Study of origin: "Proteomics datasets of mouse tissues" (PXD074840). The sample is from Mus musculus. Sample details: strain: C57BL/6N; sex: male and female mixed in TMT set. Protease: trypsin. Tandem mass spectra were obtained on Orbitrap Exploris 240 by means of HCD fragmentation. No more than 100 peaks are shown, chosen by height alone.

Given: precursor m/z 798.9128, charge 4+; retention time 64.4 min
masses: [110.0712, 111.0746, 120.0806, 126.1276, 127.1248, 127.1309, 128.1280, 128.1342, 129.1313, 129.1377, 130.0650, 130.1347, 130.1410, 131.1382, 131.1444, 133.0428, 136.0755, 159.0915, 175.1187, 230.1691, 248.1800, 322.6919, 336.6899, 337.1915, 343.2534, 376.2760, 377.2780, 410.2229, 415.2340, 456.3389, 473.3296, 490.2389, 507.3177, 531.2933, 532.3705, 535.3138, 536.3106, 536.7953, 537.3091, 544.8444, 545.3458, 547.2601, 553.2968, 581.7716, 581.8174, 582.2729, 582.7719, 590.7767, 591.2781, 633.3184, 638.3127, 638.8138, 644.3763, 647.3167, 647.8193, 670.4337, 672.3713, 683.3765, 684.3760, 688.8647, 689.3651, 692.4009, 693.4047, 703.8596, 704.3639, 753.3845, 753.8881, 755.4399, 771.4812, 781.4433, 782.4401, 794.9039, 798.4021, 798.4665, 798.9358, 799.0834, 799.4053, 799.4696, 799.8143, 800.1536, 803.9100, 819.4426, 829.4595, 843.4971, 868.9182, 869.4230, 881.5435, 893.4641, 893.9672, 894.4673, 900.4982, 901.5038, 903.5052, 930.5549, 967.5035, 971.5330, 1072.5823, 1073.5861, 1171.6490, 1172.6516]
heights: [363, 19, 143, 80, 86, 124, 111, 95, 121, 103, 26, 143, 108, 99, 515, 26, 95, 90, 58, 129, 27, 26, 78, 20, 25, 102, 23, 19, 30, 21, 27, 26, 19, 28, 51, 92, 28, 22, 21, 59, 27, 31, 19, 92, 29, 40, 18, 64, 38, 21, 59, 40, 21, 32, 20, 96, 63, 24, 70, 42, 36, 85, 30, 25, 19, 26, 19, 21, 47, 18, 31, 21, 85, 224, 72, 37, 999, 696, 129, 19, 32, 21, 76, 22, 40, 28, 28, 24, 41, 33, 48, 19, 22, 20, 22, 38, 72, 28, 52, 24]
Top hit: (tmt)-TGFHFC(cam)GGSLISENWVVTAAHC(cam)GVK(tmt)
Confidence in the match: 0.90
Other contenders: -
PTMs: a TMT 6/10/11-plex tag on the N-terminus, carbamidomethylation on C6, carbamidomethylation on C22 and a TMT 6/10/11-plex tag on K25
Theoretical neutral mass: 3191.6050 Da
Precursor mass error: +5.3 ppm
Cleavages seen: 17 of 24
Source protein: Chymotrypsinogen B (Ctrb1, Q9CR35)
Protein positions: 55-79
Measured neutral mass: 3191.622 Da
Peak annotations:
110.0712  imm(H)
111.0746  imm(H) M+1
120.0806  imm(F)
126.1276  reporter
127.1248  reporter
127.1309  reporter
128.1280  reporter
128.1342  reporter
129.1313  reporter
129.1377  reporter
130.1347  reporter
130.1410  reporter
131.1382  reporter
131.1444  reporter
133.0428  imm(C(cam))
159.0915  imm(W)
230.1691  whole tag
336.6899  b4++
337.1915  b4++ M+1
376.2760  y1
377.2780  y1 M+1
410.2229  b5++
415.2340  y5++
490.2389  b6++
507.3177  a3
532.3705  y3
535.3138  b3
536.7953  y8++
547.2601  b8++
581.7716  b9-H2O++
582.2729  b9-H2O++ M+1
582.7719  b9-H2O++ M+2
590.7767  b9++
591.2781  b9++ M+1
638.3127  b10-H2O++
638.8138  b10-H2O++ M+1
644.3763  a4
647.3167  b10++
647.8193  b10++ M+1
672.3713  b4
692.4009  y4
693.4047  y4 M+1
703.8596  b11++
704.3639  b11++ M+1
819.4426  b5
829.4595  y5
868.9182  b14++
869.4230  b14++ M+1
893.9672  y14++
894.4673  y14++ M+1
900.4982  y6
901.5038  y6 M+1
971.5330  y7
1072.5823  y8
1073.5861  y8 M+1
1171.6490  y9
1172.6516  y9 M+1